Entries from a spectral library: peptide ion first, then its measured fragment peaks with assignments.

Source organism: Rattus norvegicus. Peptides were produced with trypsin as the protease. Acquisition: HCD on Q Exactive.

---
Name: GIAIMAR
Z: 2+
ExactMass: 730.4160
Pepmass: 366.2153
masses: [618.337, 601.312, 600.328, 561.314, 532.261, 529.309, 528.297, 518.327, 517.332, 490.280, 473.256, 464.262, 455.240, 418.264, 393.224, 377.196, 360.170, 356.162, 355.233, 348.182, 333.191, 329.193, 327.178, 317.218, 313.180, 312.166, 308.187, 300.668, 281.160, 249.088, 246.180, 246.156, 245.132, 242.150, 229.129, 225.123, 217.137, 215.139, 214.155, 208.096, 204.134, 201.123, 197.128, 196.144, 187.144, 186.124, 175.119, 173.128, 169.133, 169.098, 159.092, 158.092, 147.113, 141.102]
heights: [344, 319, 38, 42, 23, 77, 14, 26, 85, 999, 39, 89, 10, 50, 49, 229, 62, 40, 11, 42, 24, 25, 22, 33, 47, 13, 21, 118, 65, 12, 10, 80, 30, 159, 121, 95, 38, 33, 36, 71, 50, 42, 52, 12, 161, 13, 230, 110, 35, 21, 10, 49, 26, 14]
ion: [null, null, null, "y(5)", null, null, null, null, null, "y(4)", "y(4)-NH3", null, null, null, null, "y(3)", "y(3)-NH3", null, "b(4)", null, null, "y(6)-NH3++", null, null, null, null, null, null, "y(5)++", null, null, "y(2)", "IM internal", "b(3)", "y(2)-NH3", null, "IM-CO internal", null, "a(3)", null, null, null, null, null, null, null, "y(1)", null, null, null, null, "y(1)-NH3", null, null]
Confidence: probable
Other possibilities: IGAIMAR, outside chance

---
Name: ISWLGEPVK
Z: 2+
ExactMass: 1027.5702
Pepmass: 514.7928
masses: [1003.527, 915.491, 897.480, 841.476, 828.456, 797.391, 779.383, 728.404, 669.376, 642.380, 631.359, 629.302, 611.284, 604.337, 583.290, 582.301, 529.296, 529.222, 492.410, 491.257, 482.235, 472.348, 469.217, 412.254, 406.219, 387.198, 383.191, 381.185, 369.191, 364.707, 343.233, 343.200, 325.221, 300.163, 284.124, 274.118, 272.175, 260.196, 258.144, 256.165, 256.108, 255.148, 249.160, 246.180, 246.124, 240.132, 238.098, 229.118, 201.123, 200.140, 199.180, 197.128, 189.088, 187.086, 185.165, 183.112, 175.120, 173.128, 170.060, 169.133, 169.096, 159.091, 157.097, 147.112]
heights: [33, 490, 32, 64, 381, 102, 29, 407, 27, 624, 40, 81, 61, 45, 34, 27, 623, 29, 24, 43, 23, 104, 20, 18, 81, 78, 29, 34, 144, 44, 999, 18, 26, 18, 21, 140, 142, 133, 20, 170, 25, 78, 26, 28, 74, 22, 20, 36, 390, 15, 29, 125, 58, 77, 17, 32, 40, 235, 83, 123, 19, 708, 47, 217]
ion: [null, "y(8)", "y(8)-H2O", null, "y(7)", null, null, null, null, "y(6)", null, null, null, null, null, null, "y(5)", null, null, null, null, null, null, null, "y(7)-NH3++", "b(3)", "GEPV internal", null, "b(3)-H2O", null, "y(3)", null, "y(3)-H2O", null, "GEP internal", "SW internal", null, null, null, null, "SW-H2O internal", null, null, "y(2)", "SW-CO internal", null, null, null, "b(2)", null, null, "PV internal", null, null, null, "b(2)-H2O", null, "a(2)", null, "PV-CO internal", null, "immonium W", null, "y(1)"]
Confidence: secure